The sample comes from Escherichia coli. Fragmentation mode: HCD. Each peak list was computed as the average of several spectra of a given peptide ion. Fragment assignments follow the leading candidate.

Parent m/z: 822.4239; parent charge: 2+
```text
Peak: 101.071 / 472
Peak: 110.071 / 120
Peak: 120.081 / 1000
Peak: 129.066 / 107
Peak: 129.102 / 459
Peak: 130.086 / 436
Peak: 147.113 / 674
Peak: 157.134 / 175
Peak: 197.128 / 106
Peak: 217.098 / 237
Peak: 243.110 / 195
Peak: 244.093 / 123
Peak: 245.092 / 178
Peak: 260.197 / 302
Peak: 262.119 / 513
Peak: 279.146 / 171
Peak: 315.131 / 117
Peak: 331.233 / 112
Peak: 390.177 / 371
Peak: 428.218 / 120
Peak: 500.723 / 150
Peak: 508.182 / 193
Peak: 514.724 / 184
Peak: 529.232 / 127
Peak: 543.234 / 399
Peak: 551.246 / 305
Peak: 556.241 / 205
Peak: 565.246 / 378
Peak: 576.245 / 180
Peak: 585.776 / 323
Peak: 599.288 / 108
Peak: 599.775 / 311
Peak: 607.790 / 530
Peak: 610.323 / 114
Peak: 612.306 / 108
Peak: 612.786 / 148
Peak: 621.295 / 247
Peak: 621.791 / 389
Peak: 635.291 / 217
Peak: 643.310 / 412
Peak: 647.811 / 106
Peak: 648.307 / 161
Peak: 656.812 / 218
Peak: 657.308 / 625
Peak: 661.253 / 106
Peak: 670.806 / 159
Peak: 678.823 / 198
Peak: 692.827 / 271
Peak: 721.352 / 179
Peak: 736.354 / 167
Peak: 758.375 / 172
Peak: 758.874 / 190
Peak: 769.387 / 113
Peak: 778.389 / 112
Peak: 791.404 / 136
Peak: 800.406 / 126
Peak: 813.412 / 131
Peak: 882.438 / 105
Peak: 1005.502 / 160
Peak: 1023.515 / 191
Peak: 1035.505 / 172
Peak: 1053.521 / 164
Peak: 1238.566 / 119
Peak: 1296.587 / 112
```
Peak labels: y1+ (147.11); y2+ (260.20); y3+ (331.23); b2+ (262.12); b3+ (390.18); y1-H2O+ (129.10); y1-NH3+ (130.09); b2-NH3+ (245.09); b12-NH3+ (1296.59); p-H2O++ (813.41); Q immonium (101.07); F immonium (120.08)
Peptide call: FNQIGSLTETLAAIK with a potassium ion in place of a proton (+37.956 Da) (unlocalised)
Conf.: high
Other contenders: n/a
Protein: Enolase (eno, P0A6P9)
Location: 343-357
Organism: Escherichia coli